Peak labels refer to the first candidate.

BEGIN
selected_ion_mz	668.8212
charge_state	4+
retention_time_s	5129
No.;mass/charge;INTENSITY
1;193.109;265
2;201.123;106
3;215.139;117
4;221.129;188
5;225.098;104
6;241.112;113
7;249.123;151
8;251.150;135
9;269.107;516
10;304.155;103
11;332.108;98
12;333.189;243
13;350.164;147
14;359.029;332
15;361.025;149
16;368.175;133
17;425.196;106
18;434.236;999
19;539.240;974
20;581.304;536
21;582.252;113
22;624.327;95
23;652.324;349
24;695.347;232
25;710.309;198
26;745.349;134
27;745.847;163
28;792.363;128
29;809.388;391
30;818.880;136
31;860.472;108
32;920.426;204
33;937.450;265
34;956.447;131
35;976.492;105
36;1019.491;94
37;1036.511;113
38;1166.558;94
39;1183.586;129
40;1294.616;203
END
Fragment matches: y3 (333.189), y4 (434.236), y5 (581.304), y6 (695.347), y7 (809.388), y8 (937.450), y9 (1036.511), y10 (1183.586), b2 (269.107), b3 (368.175), b4 (425.196), b5 (539.240), b6 (652.324), b13²⁺ (745.349), b14²⁺ (818.880), y7-NH3 (792.363), y8-NH3 (920.426), y9-NH3 (1019.491), y10-NH3 (1166.558), y11-NH3 (1294.616), b3-H2O (350.164), a2 (241.112), a6 (624.327), int FT-CO (221.129), int FT (249.123), int LH (251.150), int SED (332.108), b13²⁺+i (745.847)
Best candidate: HMVGNIQSEDLHQFVQNNFTSAR [0.99]
PTMs: none
Chemical formula: C114H174N36O37S
Precursor mass error: -0.2 ppm
Intensity explained: 79%
Bonds covered: 13 of 22
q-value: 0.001
Observed mass: 2671.256 Da
Order taken from the database: H1-M2, Q7-Q13, S21-R23

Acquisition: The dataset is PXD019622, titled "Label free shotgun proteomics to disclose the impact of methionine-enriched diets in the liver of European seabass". Taxon: Dicentrarchus labrax. Sample details: material: liver; time: 85 days of feeding. The proteins underwent trypsin digestion. Mass spectrometer: Q Exactive.